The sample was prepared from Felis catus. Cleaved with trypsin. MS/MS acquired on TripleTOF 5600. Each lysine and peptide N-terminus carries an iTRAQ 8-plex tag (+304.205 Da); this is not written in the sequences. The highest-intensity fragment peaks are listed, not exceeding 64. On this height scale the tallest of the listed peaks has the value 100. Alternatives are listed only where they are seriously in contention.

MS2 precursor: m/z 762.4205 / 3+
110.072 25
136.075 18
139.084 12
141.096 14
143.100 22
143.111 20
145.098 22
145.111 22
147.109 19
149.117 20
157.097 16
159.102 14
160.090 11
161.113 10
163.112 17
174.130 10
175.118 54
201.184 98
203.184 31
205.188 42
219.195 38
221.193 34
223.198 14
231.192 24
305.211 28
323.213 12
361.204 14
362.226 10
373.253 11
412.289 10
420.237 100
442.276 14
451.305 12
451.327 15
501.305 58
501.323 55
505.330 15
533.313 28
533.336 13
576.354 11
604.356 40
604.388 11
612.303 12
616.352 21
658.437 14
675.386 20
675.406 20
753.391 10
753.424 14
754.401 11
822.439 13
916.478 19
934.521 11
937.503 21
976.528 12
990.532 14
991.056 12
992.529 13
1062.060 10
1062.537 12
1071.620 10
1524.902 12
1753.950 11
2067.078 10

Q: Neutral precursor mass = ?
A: Using (m/z − 1.00728) × 3, the mass is 2284.240 Da.

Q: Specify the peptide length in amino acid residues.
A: A total of 14 residues.

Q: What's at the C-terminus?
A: R = arginine.

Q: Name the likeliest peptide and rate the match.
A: DLAAFDKYHDQVVR, firm

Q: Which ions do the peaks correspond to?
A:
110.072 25 imm. H
136.075 18 imm. Y
139.084 12 ?
141.096 14 ?
143.100 22 ?
143.111 20 ?
145.098 22 ?
145.111 22 ?
147.109 19 ?
149.117 20 ?
157.097 16 ?
159.102 14 ?
160.090 11 ?
161.113 10 ?
163.112 17 ?
174.130 10 ?
175.118 54 y1
201.184 98 ?
203.184 31 ?
205.188 42 ?
219.195 38 ?
221.193 34 ?
223.198 14 ?
231.192 24 ?
305.211 28 ?
323.213 12 ?
361.204 14 ?
362.226 10 ?
373.253 11 y3
412.289 10 ?
420.237 100 b1
442.276 14 ?
451.305 12 ?
451.327 15 ?
501.305 58 ?
501.323 55 y4
505.330 15 a2
533.313 28 ?
533.336 13 ?
576.354 11 ?
604.356 40 b3
604.388 11 ?
612.303 12 ?
616.352 21 y5
658.437 14 ?
675.386 20 ?
675.406 20 b4
753.391 10 y6
753.424 14 ?
754.401 11 ?
822.439 13 ?
916.478 19 y7
934.521 11 ?
937.503 21 b6
976.528 12 ?
990.532 14 ?
991.056 12 ?
992.529 13 ?
1062.060 10 ?
1062.537 12 ?
1071.620 10 ?
1524.902 12 ?
1753.950 11 ?
2067.078 10 ?

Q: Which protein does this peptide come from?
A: Leukotriene A(4) hydrolase (LTA4H, A0ABI7XWI5), residues 582 to 595.

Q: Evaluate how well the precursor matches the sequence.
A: Referenced to the computed m/z of 762.4215, the error is -1.3 ppm.